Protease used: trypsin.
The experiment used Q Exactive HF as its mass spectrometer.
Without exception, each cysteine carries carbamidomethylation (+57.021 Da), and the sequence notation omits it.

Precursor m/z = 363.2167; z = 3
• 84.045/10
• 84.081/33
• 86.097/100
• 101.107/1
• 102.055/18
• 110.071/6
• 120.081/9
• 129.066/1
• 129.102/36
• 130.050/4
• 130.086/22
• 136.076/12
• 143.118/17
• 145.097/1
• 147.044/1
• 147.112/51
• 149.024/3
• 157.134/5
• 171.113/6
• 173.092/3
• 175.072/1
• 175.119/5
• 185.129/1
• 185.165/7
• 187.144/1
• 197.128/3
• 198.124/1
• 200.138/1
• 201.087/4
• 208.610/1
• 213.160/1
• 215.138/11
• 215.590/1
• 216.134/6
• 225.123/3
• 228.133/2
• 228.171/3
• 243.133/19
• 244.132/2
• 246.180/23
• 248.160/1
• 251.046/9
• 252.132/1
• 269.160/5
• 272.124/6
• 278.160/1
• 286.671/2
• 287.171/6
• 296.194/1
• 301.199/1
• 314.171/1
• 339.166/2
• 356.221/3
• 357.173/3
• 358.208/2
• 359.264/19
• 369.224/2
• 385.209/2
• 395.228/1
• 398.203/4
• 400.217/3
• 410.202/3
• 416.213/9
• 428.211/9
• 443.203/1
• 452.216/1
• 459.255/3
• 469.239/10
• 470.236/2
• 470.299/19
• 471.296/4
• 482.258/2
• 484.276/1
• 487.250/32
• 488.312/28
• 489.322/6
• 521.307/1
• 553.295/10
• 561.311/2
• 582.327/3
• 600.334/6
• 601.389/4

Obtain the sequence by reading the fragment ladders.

Precursor: m/z 363.2167; charge: 3+; neutral mass: 1086.628 Da.

y ions in order from the C-terminus, measured from water plus a proton (19.018):
y1 147.112: +128.094 = K
y2 246.180: +99.068 = V
y3 359.264: +113.084 = L/I
y4 488.312: +129.048 = E
y5 601.389: +113.077 = L/I
Gap between the last y ion and the whole peptide (MH+): 486.25 = a stretch of undetermined residues

b ions, from the N-terminus, starting at a proton (1.007):
b2 216.134: +215.127 = possibly K + S
b3 287.171: +71.037 = A
b4 416.213: +129.042 = E
b5 487.250: +71.037 = A
b6 600.334: +113.084 = L/I

That gives <215.127>AEALELVK; these steps do not settle the rest. Leu and Ile weigh the same, so both are written L.

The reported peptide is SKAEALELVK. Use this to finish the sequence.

215.127: SK, 215.127 by calculation
Calculated mass 1086.628 Da; observed 1086.628 Da.

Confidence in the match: confident
Marked peaks:
- immonium E-H2O, 84.045
- immonium K-NH3, 84.081
- immonium L/I, 86.097
- immonium K, 101.107
- immonium E, 102.055
- y1-H2O, 129.102
- y1-NH3, 130.086
- y1, 147.112
- AL-CO internal, 157.134
- AE-CO internal, 173.092
- AL internal, 185.129
- LV-CO internal, 185.165
- b2-H2O, 198.124
- KA internal, 200.138
- AE internal, 201.087
- b4++, 208.610
- LV internal, 213.160
- LE-CO internal, 215.138
- b2, 216.134
- LE-H2O internal, 225.123
- y2-H2O, 228.171
- LE internal, 243.133
- y2, 246.180
- b3-H2O, 269.160
- AEA internal, 272.124
- b3, 287.171
- y5++, 301.199
- EAL internal, 314.171
- y3, 359.264
- AEAL internal, 385.209
- b4-H2O, 398.203
- KAEA internal, 400.217
- b4, 416.213
- a5, 459.255
- b5-H2O, 469.239
- y4-H2O, 470.299
- b5, 487.250
- y4, 488.312
- b6-H2O, 582.327
- b6, 600.334
- y5, 601.389